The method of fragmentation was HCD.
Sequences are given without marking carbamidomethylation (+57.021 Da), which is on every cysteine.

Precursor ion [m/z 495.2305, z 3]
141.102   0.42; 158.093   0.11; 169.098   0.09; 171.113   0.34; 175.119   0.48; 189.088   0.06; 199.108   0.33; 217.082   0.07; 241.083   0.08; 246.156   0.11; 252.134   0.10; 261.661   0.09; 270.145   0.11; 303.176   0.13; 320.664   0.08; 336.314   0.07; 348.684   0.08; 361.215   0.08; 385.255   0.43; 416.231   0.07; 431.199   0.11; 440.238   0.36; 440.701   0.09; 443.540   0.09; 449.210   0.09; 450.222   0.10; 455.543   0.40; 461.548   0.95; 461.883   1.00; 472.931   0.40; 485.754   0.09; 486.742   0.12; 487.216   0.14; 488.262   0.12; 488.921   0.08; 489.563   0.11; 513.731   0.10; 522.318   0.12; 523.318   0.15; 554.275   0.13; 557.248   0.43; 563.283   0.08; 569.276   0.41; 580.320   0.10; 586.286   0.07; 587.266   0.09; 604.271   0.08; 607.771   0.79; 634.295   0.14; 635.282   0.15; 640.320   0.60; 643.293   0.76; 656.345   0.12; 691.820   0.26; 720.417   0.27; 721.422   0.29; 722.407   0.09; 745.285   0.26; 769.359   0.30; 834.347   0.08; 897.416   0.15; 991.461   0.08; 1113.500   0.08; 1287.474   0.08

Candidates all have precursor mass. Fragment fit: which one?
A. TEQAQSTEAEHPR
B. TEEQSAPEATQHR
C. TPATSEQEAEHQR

Candidate C: TPATSEQEAEHQR. Number of matched b and y ions: 2 for A, 3 for B and 18 for C.

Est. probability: 99%
Ions assigned: y1 (175.12), y2 (303.18), y3 (440.24), y4 (569.28), y5 (640.32), y5++ (320.66), y6 (769.36), y7 (897.42), y7++ (449.21), y8++ (513.73), y9 (1113.50), y9++ (557.25), y10++ (607.77), y11++ (643.29), y12++ (691.82), y12+++ (461.55), b2 (199.11), b3 (270.15), b6 (587.27), y1-NH3 (158.09), y7-NH3++ (440.70), y11-H2O++ (634.30), b3-H2O (252.13), a2 (171.11), prec-NH3+++ (489.56), internal-PA-CO (141.10), internal-PA (169.10), internal-TS (189.09), internal-SE (217.08), y12+++ M+1 (461.88)